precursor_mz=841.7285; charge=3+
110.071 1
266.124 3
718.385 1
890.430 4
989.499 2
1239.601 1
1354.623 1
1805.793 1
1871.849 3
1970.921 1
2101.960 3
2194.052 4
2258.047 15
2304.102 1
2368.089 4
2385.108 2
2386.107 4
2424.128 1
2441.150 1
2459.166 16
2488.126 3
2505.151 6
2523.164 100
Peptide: HQGVMVGM[Oxidation]GQKDSYVGDEAQSKR
Chance of being right: 85%
Competing matches: something else, probability 15%
PTMs: oxidation on M8 | Chemical formula: C103H167N33O37S2 | Theoretical neutral mass: 2522.1642 Da | Precursor error: -0.2 ppm | Explained intensity: 83% | Bond coverage: 10 of 22 | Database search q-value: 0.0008 | Order not shown by the fragments: G3-V4, G7-K11, S13-Y14, G16-D17, E18-R23
Identified fragments:
110.071 1 immonium H
266.124 3 b2+
718.385 1 y6+
890.430 4 y8+
989.499 2 y9+
1239.601 1 y11+
1354.623 1 y12+
1805.793 1 b17+
1871.849 3 y17+
1970.921 1 y18+
2101.960 3 y19+
2194.052 4 y21-CH4SO+
2258.047 15 y21+
2304.102 1 ?
2368.089 4 y22-H2O+
2385.108 2 ?
2386.107 4 y22+
2424.128 1 ?
2441.150 1 ?
2459.166 16 ?
2488.126 3 ?
2505.151 6 ?
2523.164 100 prec+

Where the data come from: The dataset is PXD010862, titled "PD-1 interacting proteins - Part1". Organism: Mus musculus. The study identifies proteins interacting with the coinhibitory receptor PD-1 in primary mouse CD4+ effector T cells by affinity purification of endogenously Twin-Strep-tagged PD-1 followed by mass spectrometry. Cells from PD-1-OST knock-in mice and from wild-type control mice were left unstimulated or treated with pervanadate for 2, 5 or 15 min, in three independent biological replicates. Sample details: material: CD4+ effector T cells; extract: Strep-Tactin affinity purification of PD-1 complexes. Protease: trypsin. The mass spectrometer was Orbitrap Fusion Lumos. Where isotope peaks gave a fragment's charge, it was converted to its singly charged m/z.